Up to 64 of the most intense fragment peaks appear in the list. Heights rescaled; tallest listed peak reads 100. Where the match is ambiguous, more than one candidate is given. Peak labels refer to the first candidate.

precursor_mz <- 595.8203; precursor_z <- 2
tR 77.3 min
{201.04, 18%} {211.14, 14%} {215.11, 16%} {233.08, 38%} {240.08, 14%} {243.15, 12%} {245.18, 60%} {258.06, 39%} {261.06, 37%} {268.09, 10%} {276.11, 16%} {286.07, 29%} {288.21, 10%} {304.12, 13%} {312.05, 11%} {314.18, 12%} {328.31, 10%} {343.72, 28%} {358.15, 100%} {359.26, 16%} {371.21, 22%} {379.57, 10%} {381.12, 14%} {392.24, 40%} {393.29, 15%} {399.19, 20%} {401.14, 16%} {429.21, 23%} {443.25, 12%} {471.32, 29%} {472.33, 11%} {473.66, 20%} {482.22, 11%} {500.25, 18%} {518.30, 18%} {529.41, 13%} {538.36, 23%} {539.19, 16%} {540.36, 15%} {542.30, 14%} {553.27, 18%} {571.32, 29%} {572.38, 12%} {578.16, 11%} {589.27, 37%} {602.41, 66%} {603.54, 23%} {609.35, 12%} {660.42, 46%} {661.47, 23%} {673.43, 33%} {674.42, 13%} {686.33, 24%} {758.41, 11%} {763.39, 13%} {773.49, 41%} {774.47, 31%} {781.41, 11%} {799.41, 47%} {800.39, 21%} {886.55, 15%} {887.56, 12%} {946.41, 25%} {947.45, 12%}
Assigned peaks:
m/z 245.18: y2
m/z 258.06: b3-H2O
m/z 276.11: b3
m/z 371.21: b4-H2O
m/z 392.24: y3
m/z 393.29: y3 iso1
m/z 500.25: b5-H2O
m/z 518.30: b5
m/z 571.32: b6-H2O
m/z 572.38: b6-H2O iso1
m/z 589.27: b6
m/z 602.41: y5
m/z 603.54: y5 iso1
m/z 673.43: y6
m/z 674.42: y6 iso1
m/z 686.33: b7
m/z 781.41: b8-H2O
m/z 799.41: b8
m/z 800.39: b8 iso1
m/z 946.41: b9
m/z 947.45: b9 iso1
Candidate peptides:
1. TSSLEAPIM[Oxidation]LL (very strong, 99%)
Chemical formula: C52H91N11O18S | Theoretical neutral mass: 1189.6264 Da | Precursor mass error: -0.3 ppm | Intensity explained: 40% | Neutral mass: 1189.626 Da | Peptide ends: one end was not made by the enzyme

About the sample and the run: This one is from Arabidopsis thaliana. The sample: genotype: DCS6 overexpression (YFP tag); treatment: immunoprecipitation bait DCS6 (YFP tag). enzyme=trypsin. Recorded with HCD fragmentation (instrument: Orbitrap Fusion). Expect fragment mass errors of up to 0.5 m/z.